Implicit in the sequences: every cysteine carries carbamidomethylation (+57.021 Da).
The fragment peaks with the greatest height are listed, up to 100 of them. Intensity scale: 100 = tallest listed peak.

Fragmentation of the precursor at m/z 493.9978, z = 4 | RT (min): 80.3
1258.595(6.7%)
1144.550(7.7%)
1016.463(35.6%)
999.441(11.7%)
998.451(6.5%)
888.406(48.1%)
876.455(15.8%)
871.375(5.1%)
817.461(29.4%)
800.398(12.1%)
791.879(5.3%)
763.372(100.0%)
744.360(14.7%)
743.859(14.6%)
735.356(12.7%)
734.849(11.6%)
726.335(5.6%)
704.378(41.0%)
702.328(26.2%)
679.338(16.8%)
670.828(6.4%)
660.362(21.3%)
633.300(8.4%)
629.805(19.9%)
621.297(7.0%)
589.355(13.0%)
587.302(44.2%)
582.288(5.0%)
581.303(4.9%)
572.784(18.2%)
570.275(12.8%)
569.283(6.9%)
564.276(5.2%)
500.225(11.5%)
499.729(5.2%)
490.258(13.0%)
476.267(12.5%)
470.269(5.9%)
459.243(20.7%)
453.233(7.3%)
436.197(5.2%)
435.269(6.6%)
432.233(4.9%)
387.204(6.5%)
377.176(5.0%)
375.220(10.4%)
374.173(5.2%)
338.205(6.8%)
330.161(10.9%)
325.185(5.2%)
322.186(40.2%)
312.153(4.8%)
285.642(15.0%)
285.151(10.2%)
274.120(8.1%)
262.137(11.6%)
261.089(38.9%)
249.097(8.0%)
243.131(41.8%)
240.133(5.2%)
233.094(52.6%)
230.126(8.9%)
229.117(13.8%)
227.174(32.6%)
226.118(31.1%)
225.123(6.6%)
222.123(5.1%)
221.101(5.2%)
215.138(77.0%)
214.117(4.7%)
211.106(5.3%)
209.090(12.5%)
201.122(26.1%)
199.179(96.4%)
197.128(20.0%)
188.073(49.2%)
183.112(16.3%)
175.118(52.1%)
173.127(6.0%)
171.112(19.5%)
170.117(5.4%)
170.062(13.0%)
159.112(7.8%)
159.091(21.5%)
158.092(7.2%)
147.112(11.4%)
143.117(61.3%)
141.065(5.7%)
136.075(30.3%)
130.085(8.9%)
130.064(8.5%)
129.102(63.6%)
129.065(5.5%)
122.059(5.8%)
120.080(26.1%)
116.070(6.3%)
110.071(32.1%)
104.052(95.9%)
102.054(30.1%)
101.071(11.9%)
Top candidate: MELLEVNKQWDQHFR
ID confidence: secure
Modifications: none | Chemical formula: C88H133N25O25S | Calculated monoisotopic mass: 1971.9625 Da | Cleavages seen: 13 of 14 | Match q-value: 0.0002 | Taxon: Mus musculus | Observed mass: 1971.962 Da | Stretches of unproven order: M1-E2
Fragment matches: 175.118 y1, 322.186 y2, 459.243 y3, 230.126 y3++, 587.302 y4, 702.328 y5, 888.406 y6, 1016.463 y7, 1144.550 y8, 572.784 y8++, 1258.595 y9, 629.805 y9++, 679.338 y10++, 743.859 y11++, 800.398 y12++, 261.089 b2, 374.173 b3, 158.092 y1-NH3, 570.275 y4-NH3, 285.642 y4-NH3++, 871.375 y6-NH3, 436.197 y6-NH3++, 998.451 y7-H2O, 999.441 y7-NH3, 499.729 y7-H2O++, 500.225 y7-NH3++, 621.297 y9-NH3++, 670.828 y10-NH3++, 734.849 y11-H2O++, 233.094 a2, 199.179 internal-LL-CO, 201.122 internal-EV-CO, 211.106 internal-EV-H2O, 214.117 internal-VN, 215.138 internal-EL-CO, 225.123 internal-EL-H2O, 227.174 internal-LL, 229.117 internal-EV, 243.131 internal-EL, 470.269 internal-VNKQ, 101.071 imm. Q, 102.054 imm. E, 104.052 imm. M, 110.071 imm. H, 120.080 imm. F, 159.091 imm. W, 735.356 y11-H2O++ isotope, 744.360 y11++ isotope
Another precursor seems to contribute: GLIDLTLDK [z=2] - 147.112 y1, 171.112 b2, 262.137 y2, 375.220 y3, 476.267 y4, 589.355 y5, 704.378 y6, 817.461 y7

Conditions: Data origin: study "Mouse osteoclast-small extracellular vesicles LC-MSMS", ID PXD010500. Biological source: Mus musculus. Recorded for this sample: strain: RAW264.7; material: small extracellular vesicles from maturing osteoclasts; treatment: RANKL 100 ng/mL and M-CSF 10 ng/mL; medium: alpha-MEM with 10% FBS; extract: 100,000 g pellet, tryptic digest. Digestion: trypsin. Which instrument? Q Exactive.